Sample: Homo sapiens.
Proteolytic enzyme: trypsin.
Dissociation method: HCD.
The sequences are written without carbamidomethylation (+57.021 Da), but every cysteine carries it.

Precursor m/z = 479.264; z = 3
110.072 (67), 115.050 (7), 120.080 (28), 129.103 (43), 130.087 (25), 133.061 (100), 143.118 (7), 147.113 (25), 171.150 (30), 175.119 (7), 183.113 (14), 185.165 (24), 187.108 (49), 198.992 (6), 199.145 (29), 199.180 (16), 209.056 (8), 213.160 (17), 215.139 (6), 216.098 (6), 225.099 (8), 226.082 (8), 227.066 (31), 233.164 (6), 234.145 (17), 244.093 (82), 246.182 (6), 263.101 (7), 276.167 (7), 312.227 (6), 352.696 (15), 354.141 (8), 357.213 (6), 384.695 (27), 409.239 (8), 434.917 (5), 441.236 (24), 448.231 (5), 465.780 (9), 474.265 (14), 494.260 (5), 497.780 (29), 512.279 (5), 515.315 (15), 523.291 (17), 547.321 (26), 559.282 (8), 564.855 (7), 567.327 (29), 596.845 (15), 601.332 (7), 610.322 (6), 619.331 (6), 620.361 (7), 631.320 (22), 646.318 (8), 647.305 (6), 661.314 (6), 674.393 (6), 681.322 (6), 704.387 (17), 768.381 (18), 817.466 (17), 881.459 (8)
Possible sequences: {"DQVVILHHM[+15.9949]LSK": 0.99}
Mods: oxidation on M9; Chemical formula: C63H106N18O18S; Monoisotopic mass: 1434.7653 Da; Explained intensity: 54%; Bonds covered: 9 of 11; Precursor neutral mass: 1434.770 Da
Identified fragments:
- 110.072: Imm-H
- 129.103: y1-18
- 130.087: y1-17
- 147.113: y1
- 216.098: a2
- 226.082: b2-18
- 227.066: b2-17
- 234.145: y2
- 244.093: b2
- 312.227: internal-VVI
- 352.696: y6-64^2
- 384.695: y6^2
- 409.239: y7-64^2
- 441.236: y7^2
- 465.780: y8-64^2
- 494.260: y4
- 497.780: y8^2
- 515.315: y9-64^2
- 547.321: y9^2
- 567.327: y5-64
- 596.845: y10^2
- 631.320: y5
- 704.387: y6-64
- 768.381: y6
- 817.466: y7-64
- 881.459: y7